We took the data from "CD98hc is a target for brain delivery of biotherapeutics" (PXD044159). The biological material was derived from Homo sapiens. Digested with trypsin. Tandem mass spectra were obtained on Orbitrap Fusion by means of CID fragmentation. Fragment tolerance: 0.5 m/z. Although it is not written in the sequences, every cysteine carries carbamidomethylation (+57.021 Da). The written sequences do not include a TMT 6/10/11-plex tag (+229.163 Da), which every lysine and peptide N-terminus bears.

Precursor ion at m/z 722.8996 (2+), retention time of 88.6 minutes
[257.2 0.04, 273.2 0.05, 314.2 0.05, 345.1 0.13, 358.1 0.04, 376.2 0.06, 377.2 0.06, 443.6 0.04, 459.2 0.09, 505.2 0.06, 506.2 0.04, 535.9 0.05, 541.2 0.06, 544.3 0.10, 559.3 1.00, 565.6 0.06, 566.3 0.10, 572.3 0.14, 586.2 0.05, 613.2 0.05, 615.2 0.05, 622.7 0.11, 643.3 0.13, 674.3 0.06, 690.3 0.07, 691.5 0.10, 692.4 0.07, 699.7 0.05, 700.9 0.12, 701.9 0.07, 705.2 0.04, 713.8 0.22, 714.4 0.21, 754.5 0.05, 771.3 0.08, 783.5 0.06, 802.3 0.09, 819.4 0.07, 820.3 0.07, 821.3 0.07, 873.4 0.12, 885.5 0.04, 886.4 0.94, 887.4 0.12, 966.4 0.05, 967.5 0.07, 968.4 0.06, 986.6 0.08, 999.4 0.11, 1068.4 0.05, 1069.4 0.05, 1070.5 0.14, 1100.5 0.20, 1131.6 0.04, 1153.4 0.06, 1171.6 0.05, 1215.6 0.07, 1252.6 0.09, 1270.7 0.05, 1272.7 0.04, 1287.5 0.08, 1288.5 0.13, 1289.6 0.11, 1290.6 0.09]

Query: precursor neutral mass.
Using (m/z − 1.00728) × 2, the mass is 1443.785 Da.

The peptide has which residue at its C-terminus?
Arginine, i.e. R.

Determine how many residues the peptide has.
11 amino acid residues.

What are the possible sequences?
DNLAQDLATVR [99%]

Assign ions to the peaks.
| m/z | ion |
|---|---|
| 345.1 | b1+ |
| 358.1 | y3-NH3+ |
| 459.2 | b2+ |
| 541.2 | y5-H2O+ |
| 544.3 | a3+ |
| 559.3 | y5+ |
| 572.3 | b3+ |
| 615.2 | a4+ |
| 643.3 | b4+ |
| 674.3 | y6+ |
| 713.8 | p-H2O++ |
| 754.5 | b5-NH3+ |
| 771.3 | b5+ |
| 802.3 | y7+ |
| 873.4 | y8+ |
| 886.4 | b6+ |
| 887.4 | b6+ isotope |
| 986.6 | y9+ |
| 999.4 | b7+ |
| 1070.5 | b8+ |
| 1100.5 | y10+ |
| 1171.6 | b9+ |
| 1252.6 | b10-H2O+ |
| 1270.7 | b10+ |

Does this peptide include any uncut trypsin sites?
No site was missed.

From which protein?
Glial fibrillary acidic protein (GFAP, P14136), residues 142 to 152.